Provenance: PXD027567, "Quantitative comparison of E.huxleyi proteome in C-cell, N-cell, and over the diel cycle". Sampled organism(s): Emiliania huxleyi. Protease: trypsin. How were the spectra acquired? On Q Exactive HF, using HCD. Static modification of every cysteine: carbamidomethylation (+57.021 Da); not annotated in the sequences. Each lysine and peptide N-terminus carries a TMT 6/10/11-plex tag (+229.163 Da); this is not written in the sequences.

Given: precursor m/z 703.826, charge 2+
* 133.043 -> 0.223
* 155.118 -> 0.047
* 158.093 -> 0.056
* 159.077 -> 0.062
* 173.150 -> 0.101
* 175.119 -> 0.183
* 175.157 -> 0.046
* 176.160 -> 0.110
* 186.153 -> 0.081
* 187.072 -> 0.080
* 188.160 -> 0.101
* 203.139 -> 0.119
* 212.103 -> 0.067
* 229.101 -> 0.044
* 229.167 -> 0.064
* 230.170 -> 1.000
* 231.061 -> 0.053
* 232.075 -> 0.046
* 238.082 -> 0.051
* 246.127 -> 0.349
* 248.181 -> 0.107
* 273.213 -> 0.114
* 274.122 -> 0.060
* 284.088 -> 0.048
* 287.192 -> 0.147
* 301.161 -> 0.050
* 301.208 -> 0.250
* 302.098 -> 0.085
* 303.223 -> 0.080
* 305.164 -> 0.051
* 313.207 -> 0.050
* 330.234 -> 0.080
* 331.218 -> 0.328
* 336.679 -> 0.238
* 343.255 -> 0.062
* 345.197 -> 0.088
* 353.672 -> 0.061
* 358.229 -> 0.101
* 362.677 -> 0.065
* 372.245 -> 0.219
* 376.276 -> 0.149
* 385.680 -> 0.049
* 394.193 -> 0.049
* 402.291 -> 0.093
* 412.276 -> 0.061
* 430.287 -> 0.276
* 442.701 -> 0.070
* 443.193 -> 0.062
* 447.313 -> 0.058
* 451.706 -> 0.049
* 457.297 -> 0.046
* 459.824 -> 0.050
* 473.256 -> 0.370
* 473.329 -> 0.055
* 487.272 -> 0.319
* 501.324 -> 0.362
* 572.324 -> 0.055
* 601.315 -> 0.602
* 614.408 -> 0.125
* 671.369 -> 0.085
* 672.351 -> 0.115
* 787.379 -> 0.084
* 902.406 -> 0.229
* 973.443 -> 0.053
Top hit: AADNADDAACIA
ID confidence: 99%
Mods: only the fixed ones
Calculated monoisotopic mass: 1405.6346 Da
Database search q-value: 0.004
Precursor neutral mass: 1405.637 Da
Cleavage: one end was not made by the enzyme
Labelled peaks:
133.043,immonium C(cam)
203.139,y2
230.170,cleaved tag
273.213,a1
301.208,b1
302.098,internal ADD
372.245,b2
487.272,b3
601.315,b4
672.351,b5
787.379,b6
902.406,b7
973.443,b8